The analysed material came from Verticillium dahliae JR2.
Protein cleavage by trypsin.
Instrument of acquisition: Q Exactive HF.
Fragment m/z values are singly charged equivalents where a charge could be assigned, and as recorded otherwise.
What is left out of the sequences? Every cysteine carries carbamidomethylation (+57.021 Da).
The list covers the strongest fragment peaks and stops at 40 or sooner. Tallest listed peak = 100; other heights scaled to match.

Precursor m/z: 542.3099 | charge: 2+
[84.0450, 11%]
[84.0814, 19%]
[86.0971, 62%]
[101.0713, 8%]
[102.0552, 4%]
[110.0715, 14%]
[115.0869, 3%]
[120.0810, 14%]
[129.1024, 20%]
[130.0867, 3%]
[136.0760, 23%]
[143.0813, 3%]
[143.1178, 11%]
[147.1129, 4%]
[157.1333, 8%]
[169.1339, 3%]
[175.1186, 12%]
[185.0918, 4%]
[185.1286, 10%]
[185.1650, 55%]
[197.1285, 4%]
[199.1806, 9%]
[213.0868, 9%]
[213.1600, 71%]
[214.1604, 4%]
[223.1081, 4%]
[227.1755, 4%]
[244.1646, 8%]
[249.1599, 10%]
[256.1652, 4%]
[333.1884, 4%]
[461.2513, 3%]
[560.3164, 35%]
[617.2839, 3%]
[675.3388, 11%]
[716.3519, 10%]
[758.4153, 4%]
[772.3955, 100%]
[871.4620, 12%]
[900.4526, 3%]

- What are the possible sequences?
  VLVPDVQGTR, probability 99%

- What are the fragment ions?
  175.1186 -> y(1) +R, 333.1884 -> y(3) +GT, 461.2513 -> y(4) +Q, 560.3164 -> y(5) +V, 675.3388 -> y(6) +D, 772.3955 -> y(7) +P, 871.4620 -> y(8) +V, 213.1600 -> b(2) +VL, 185.1650 -> a(2), 169.1339 -> internal VP-CO, 185.0918 -> internal PD-CO, 197.1285 -> internal VP, 213.0868 -> internal PD, 84.0450 -> imm. Q-NH3, 86.0971 -> imm. L/I, 101.0713 -> imm. Q

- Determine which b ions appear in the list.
  b2.

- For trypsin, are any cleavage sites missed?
  No.

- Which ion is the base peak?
  m/z 772.3955 = y(7); the last 7 residues (PDVQGTR), charge 1+.